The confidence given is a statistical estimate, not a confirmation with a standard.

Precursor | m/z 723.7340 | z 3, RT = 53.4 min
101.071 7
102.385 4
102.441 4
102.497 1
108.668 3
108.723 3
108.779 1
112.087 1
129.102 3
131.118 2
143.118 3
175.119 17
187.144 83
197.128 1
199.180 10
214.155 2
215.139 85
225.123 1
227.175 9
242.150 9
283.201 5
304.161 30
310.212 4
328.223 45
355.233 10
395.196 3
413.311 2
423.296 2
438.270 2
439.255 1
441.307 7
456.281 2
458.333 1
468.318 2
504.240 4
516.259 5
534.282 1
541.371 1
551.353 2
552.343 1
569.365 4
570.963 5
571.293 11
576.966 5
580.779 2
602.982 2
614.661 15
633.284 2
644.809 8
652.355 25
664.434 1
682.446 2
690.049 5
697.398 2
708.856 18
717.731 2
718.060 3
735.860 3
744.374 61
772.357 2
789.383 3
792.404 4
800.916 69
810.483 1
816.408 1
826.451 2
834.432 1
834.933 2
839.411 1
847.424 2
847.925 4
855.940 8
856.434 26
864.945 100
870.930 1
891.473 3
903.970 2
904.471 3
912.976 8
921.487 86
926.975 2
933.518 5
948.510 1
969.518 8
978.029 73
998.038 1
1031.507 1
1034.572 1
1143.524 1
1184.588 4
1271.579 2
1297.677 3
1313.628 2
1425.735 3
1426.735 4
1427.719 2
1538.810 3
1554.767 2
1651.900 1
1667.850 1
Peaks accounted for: 175.12: y1 +R, 304.16: y2 +E, 504.24: y4 +AE, 633.28: y5 +E, 789.38: y6 +R, 395.20: y6^2+, 1031.51: y8 +LE, 516.26: y8^2+, 580.78: y9^2+ +E, 644.81: y10^2+ +Q, 708.86: y11^2+ +K, 744.37: y12^2+ +A, 800.92: y13^2+ +I, 864.95: y14^2+ +Q, 921.49: y15^2+ +L, 614.66: y15^3+, 978.03: y16^2+ +L, 652.36: y16^3+, 1034.57: y17^2+ +L, 690.05: y17^3+, 215.14: b2 +TL, 328.22: b3 +L, 441.31: b4 +L, 569.37: b5 +Q, 682.45: b6 +I, 933.52: b16^2+, 998.04: b17^2+ +E, 772.36: y6-17, 1143.52: y9-17, 1271.58: y10-17, 735.86: y12-17^2+, 792.40: y13-17^2+, 855.94: y14-18^2+, 856.43: y14-17^2+, 912.98: y15-17^2+, 969.52: y16-17^2+, 197.13: b2-18, 310.21: b3-18, 423.30: b4-18, 551.35: b5-18, 552.34: b5-17, 664.43: b6-18, 187.14: a2, 413.31: a4, 541.37: a5, 717.73: parent-18^3+, 718.06: parent-17^3+, 199.18: internal LL-28, 214.16: internal LQ-28, 227.18: internal LL, 242.15: internal LQ, 355.23: internal LLQ, 468.32: internal LLLQ, 101.07: Q immonium, 112.09: R-17 immonium
Match: TLLLQIAKQELEREAEER (99%)
Formula: C93H161N27O32
Share of listed intensity explained: 89%
Measured neutral mass: 2168.180 Da
Order not fixed by the main ion series: L11-E12, A15-E16

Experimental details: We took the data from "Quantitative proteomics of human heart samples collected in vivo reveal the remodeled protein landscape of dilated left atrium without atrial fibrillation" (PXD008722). Sample from Homo sapiens. Enzyme used for proteolysis: trypsin. Measured on Q Exactive (HCD).